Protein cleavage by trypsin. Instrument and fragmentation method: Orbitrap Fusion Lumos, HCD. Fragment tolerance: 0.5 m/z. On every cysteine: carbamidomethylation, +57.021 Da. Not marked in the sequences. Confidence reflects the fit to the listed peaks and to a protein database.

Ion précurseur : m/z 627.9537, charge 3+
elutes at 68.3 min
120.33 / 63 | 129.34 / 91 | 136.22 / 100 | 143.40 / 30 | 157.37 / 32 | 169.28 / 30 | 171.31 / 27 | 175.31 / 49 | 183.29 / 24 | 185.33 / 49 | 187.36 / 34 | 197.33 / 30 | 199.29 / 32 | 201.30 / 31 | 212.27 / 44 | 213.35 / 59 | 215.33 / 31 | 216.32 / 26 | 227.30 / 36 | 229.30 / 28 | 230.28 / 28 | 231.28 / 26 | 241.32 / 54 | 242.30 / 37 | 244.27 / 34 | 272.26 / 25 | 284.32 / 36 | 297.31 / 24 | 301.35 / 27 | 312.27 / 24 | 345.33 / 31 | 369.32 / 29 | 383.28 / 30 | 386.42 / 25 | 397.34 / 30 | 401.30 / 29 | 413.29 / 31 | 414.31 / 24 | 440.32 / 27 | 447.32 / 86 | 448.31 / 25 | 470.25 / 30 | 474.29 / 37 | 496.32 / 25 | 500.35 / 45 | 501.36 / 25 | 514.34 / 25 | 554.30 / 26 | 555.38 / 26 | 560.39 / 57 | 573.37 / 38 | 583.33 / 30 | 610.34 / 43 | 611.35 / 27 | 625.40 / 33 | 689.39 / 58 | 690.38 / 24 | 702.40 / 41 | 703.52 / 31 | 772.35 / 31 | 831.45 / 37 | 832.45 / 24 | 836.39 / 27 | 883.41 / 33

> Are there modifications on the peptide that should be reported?
Yes, record cyclisation to pyroglutamate on the N-terminus and oxidation on M10.

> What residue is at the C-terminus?
The residue is arginine (R).

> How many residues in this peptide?
16 residues long.

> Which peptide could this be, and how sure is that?
#1 [-17.0265]-QFPNIDNAYM[+15.9949]ELGTNR (near certain, 99%)

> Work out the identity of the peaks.
175.31  y1
447.32  y4
560.39  y5
689.39  y6
836.39  y7
500.35  y8++
470.25  b4
583.33  b5
883.41  b8
555.38  a5
120.33  F immonium
136.22  Y immonium
448.31  y4 isotope
690.38  y6 isotope

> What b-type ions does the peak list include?
b4, b5 and b8.

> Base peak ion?
Assignment for m/z 136.22: Y immonium, i.e. the immonium ion of tyrosine.

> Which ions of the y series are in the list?
y1, y4, y5, y6, y7 and y8.